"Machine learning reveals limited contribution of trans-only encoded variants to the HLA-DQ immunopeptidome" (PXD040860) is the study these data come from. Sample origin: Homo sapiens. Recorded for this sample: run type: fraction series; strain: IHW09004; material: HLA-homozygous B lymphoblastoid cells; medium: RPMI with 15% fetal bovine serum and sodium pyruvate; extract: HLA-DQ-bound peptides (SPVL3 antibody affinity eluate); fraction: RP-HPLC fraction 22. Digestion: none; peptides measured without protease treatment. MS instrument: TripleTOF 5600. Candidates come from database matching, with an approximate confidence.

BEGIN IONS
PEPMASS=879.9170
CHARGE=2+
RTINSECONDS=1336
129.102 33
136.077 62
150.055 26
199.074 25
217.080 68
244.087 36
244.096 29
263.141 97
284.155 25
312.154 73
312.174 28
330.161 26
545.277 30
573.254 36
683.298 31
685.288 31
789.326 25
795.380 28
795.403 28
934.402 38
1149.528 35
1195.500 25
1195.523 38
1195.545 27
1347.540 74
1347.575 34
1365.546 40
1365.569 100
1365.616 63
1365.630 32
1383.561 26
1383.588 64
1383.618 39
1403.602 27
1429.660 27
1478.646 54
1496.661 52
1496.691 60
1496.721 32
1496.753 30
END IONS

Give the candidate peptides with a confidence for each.
DTLNEESYKDSTLIM (secure)

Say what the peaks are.
150.055	y1
263.141	y2
1429.660	y12
217.080	b2
330.161	b3
573.254	b5
789.326	b7
1195.500	b10
1383.588	b12
1496.661	b13
199.074	b2-H2O
312.154	b3-H2O
1365.569	b12-H2O
683.298	b12-H2O++
1478.646	b13-H2O
136.077	Y immonium

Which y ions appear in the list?
y1, y2 and y12.